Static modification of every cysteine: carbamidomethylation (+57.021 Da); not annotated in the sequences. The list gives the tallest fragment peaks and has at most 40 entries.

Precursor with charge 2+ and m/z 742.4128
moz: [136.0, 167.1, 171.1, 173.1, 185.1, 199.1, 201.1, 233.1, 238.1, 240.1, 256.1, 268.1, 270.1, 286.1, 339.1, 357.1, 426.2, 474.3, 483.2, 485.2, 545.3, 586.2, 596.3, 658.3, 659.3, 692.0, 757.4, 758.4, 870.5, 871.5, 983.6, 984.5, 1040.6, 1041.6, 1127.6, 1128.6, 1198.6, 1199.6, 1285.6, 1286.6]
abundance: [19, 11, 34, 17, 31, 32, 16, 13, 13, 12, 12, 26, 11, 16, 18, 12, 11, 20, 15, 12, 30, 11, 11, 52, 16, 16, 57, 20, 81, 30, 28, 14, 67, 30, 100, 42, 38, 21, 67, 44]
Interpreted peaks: {"y1-H2O": 167.1, "a2": 171.1, "y1": 185.1, "b2": 199.1, "b3-H2O": 268.1, "b3": 286.1, "b4-H2O": 339.1, "b4": 357.1, "b5-H2O": 426.2, "y4": 474.3, "b6-H2O": 483.2, "y5": 545.3, "b7-H2O": 596.3, "y6": 658.3, "y6 M+1": 659.3, "y14^2": 692.0, "y7": 757.4, "y7 M+1": 758.4, "y8": 870.5, "y8 M+1": 871.5, "y9": 983.6, "y9 M+1": 984.5, "y10": 1040.6, "y10 M+1": 1041.6, "y11": 1127.6, "y11 M+1": 1128.6, "y12": 1198.6, "y12 M+1": 1199.6, "y13": 1285.6, "y13 M+1": 1286.6}
Suggested sequence: TPSASGLLVLASAMR[Label:13C(6)15N(4)] (near certain)
Mods: a heavy SILAC label on R15
Molecular formula: C57[13C]6H112N14[15N]4O20S
Calculated mass: 1482.8104 Da
Precursor mass error: +0.5 ppm
Protein match: Dynein axonemal assembly factor 5 (DNAAF5, Q86Y56)
Protein positions: 447-461
Neutral mass: 1482.811 Da
Order not fixed by the main ion series: S12-M14

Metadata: The sample under study is from Homo sapiens. For these measurements the instrument was Orbitrap Fusion. Fragment m/z values are accurate only to about 0.5.